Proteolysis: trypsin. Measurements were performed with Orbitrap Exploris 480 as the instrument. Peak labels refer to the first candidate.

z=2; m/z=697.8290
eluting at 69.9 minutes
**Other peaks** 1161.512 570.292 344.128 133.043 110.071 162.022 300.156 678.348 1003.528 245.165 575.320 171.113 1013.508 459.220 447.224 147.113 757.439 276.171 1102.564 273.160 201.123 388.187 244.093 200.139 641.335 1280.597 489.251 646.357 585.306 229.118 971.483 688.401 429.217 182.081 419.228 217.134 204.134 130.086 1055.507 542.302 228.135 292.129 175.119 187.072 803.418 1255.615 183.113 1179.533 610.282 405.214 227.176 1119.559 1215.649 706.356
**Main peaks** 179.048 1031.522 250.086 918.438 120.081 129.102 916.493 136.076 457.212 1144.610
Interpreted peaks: y9 at 1031.522, y8 at 916.493, y9-H2O at 1013.508, y1 at 175.119, y6 at 706.356
Peptide candidates:
  MMTDPIADMLTR	80%
  anything else	20%